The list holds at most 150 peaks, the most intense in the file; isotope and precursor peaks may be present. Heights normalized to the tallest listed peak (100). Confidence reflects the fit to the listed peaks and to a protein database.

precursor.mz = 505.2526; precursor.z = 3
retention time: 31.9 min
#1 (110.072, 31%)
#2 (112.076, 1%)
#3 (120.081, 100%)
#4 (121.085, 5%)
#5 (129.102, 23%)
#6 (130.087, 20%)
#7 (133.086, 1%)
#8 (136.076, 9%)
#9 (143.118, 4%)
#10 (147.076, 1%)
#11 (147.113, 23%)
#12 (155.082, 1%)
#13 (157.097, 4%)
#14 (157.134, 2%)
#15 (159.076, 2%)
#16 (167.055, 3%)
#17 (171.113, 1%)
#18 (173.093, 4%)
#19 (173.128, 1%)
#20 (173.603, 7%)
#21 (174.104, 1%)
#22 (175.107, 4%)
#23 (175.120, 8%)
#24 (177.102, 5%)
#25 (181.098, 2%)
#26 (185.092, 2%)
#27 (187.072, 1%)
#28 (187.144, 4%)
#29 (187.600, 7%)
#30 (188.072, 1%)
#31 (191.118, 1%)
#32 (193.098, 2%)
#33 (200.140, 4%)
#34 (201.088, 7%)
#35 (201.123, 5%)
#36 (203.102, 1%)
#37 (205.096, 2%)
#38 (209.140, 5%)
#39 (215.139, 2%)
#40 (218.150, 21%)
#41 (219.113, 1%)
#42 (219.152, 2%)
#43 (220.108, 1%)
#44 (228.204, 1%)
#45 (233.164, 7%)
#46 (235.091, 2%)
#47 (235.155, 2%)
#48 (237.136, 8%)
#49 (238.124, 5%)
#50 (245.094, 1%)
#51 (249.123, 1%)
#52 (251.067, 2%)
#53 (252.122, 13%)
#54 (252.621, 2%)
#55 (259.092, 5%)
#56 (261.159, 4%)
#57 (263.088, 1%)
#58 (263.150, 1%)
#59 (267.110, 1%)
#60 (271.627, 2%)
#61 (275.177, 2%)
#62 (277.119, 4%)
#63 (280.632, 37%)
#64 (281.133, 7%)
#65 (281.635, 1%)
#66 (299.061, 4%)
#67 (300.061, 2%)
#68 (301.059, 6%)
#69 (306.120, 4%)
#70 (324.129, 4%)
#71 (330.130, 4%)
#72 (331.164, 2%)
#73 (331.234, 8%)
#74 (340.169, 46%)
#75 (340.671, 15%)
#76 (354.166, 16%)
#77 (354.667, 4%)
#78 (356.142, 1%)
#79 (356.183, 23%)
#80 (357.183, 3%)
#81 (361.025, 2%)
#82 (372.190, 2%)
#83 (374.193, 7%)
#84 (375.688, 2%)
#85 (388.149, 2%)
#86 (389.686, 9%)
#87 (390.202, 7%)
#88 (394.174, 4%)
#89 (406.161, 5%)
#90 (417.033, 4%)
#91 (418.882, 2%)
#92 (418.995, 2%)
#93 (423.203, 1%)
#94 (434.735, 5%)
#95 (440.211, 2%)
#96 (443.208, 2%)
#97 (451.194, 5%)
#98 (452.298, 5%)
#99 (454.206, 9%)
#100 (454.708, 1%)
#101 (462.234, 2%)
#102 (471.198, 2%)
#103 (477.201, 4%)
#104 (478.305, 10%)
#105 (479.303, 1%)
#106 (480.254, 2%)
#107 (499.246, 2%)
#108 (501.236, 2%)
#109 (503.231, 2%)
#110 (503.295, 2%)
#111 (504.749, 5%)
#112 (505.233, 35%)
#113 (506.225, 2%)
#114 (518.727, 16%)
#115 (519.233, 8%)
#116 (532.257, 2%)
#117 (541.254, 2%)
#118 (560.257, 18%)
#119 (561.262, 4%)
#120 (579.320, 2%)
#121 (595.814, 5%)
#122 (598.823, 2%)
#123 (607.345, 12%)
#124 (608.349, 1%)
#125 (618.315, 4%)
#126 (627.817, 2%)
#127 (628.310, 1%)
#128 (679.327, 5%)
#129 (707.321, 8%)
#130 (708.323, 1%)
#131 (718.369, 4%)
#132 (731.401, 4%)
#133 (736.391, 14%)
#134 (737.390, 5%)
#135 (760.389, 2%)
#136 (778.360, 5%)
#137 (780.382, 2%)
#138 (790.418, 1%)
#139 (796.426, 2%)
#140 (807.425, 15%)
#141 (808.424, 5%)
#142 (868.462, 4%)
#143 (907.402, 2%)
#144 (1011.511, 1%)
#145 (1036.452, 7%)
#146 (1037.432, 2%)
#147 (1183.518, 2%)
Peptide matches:
  HVHEGFAEEFLAK (near certain, 99%)
Calculated monoisotopic mass: 1512.7361 Da
Error: -0.1 ppm
Backbone bonds with an ion: 11 of 12
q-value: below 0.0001
Measured neutral mass: 1512.736 Da
Assignments:
- imm F, 120.081
- b5++, 280.632
- imm H, 110.072
- b3-H2O, 356.183
- y1-H2O, 129.102
- y1, 147.113
- y2, 218.150
- y1-NH3, 130.087
- b5, 560.257
- b9++, 518.727
- b6++, 354.166
- y7, 807.425
- y6, 736.391
- b4++, 252.122
- y5, 607.345
- y4, 478.305
- b7++, 389.686
- b8++, 454.206
- y3, 331.234
- b6, 707.321
- b9++ M+1, 519.233
- b2, 237.136
- int. AE, 201.088
- b3, 374.193
- b9, 1036.452
- b5++ M+1, 281.133
- int. EFL, 390.202
- b3++, 187.600
- int. FL-CO, 233.164
- int. GF-CO, 177.102
- y7 M+1, 808.424
- b7, 778.360
- y6 M+1, 737.390
- a2, 209.140
- y2-NH3, 201.123
- int. EE, 259.092
- int. EEF, 406.161
- imm F M+1, 121.085
- a6, 679.327
- int. AE-CO, 173.093
- int. FL, 261.159
- int. EF, 277.119
- int. FAEE, 477.201
- int. AEE, 330.130
- int. HEG, 324.129
- int. HEG-H2O, 306.120
- b5 M+1, 561.262
- b6++ M+1, 354.667
- y2-H2O, 200.140
- b3-H2O M+1, 357.183
- int. EEF-H2O, 388.149
- int. EFL-H2O, 372.190
- int. EG-CO, 159.076
- b5-H2O++, 271.627
- prec-H2O+++, 499.246
- int. HEGF, 471.198
- b4++ M+1, 252.621
- y2 M+1, 219.152
- b8, 907.402
- int. GF, 205.096
- b10, 1183.518
- b5++ M+2, 281.635
- b8++ M+1, 454.708
- b6 M+1, 708.323
- int. FA-CO, 191.118
- int. HE, 267.110
- y9, 1011.511
- int. FA, 219.113
- y5 M+1, 608.349
- int. EF-CO, 249.123
- int. EG, 187.072

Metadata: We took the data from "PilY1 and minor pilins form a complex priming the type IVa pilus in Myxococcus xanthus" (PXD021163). The sample was obtained from Myxococcus xanthus DK 1622. Sample details: strain: DK1622 derivative. Digest: trypsin. The measurements were made on Q Exactive.